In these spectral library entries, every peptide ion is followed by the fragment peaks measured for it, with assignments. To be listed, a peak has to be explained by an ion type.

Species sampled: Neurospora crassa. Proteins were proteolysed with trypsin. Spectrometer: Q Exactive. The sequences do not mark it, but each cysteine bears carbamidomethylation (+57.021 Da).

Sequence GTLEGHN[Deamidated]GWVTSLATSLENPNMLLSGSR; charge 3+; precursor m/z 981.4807
110.072, 59 <imm(H)>
159.092, 88 <imm(W)>
171.077, 142 <int TS-18>
173.093, 45 <int AT>
173.129, 153 <int VT-28>
175.119, 114 <y1>
183.113, 55 <int VT-18>
185.129, 46 <int LA>
189.088, 69 <int TS>
201.124, 147 <int VT>
212.103, 177 <int NP>
215.139, 53 <int TL>
243.135, 87 <int LE>
254.151, 77 <b3-18>
319.174, 142 <y3>
343.143, 110 <int PNM>
373.208, 57 <y7-18(2+)>
406.205, 391 <y4>
487.759, 80 <y9(2+)>
519.290, 299 <y5>
526.743, 46 <b10(2+)>
568.260, 58 <b11-18(2+)>
577.267, 56 <b11(2+)>
595.277, 52 <b6>
611.781, 134 <b12-18(2+)>
632.373, 240 <y6>
668.322, 65 <b13-18(2+)>
710.313, 80 <b7>
763.418, 134 <y7>
767.337, 57 <b8>
860.422, 46 <y8-17>
877.459, 110 <y8>
925.418, 78 <a9>
935.398, 56 <b9-18>
953.413, 223 <b9>
974.511, 1000 <y9>
1052.484, 209 <b10>
1071.524, 46 <y10-17>
1088.555, 485 <y10>
1135.515, 65 <b11-18>
1153.531, 71 <b11>
1199.572, 45 <y11-18>
1200.568, 73 <y11-17>
1217.595, 368 <y11>
1222.553, 97 <b12-18>
1240.571, 66 <b12>
1330.681, 114 <y12>
1417.720, 91 <y13>
1518.781, 72 <y14>
P(correct): 98%

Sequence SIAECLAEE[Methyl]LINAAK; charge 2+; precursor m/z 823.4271
129.103, 146 <y1-18>
130.087, 65 <y1-17>
133.043, 190 <imm(C(cam))>
147.113, 119 <y1>
173.093, 83 <int AE-28>
173.129, 1000 <a2>
185.129, 57 <int IA>
186.087, 58 <int NA>
201.088, 279 <int AE>
201.124, 713 <b2>
218.150, 137 <y2>
246.127, 184 <int CL-28>
254.151, 79 <b3-18>
257.125, 39 <int NAA>
257.150, 53 <int E[Methyl]L>
272.071, 82 <int EC-18>
272.161, 290 <b3>
273.108, 52 <int EE[Methyl]>
274.123, 110 <int CL>
289.187, 117 <y3>
290.080, 90 <int EC>
299.172, 61 <int INA>
314.172, 55 <int IAE>
343.107, 50 <int AEC-18>
344.146, 169 <int AEE[Methyl]>
345.160, 112 <int CLA>
361.118, 257 <int AEC>
370.209, 38 <int INAA>
373.209, 41 <a4>
383.192, 126 <b4-18>
386.201, 136 <y4-17>
401.206, 63 <b4>
403.231, 409 <y4>
457.233, 120 <int LAEE[Methyl]>
474.202, 73 <int IAEC>
516.315, 214 <y5>
629.398, 145 <y6>
772.459, 162 <y7>
901.500, 172 <y8>
972.537, 330 <y9>
1085.628, 139 <y10>
1245.656, 67 <y11>
P(correct): 90%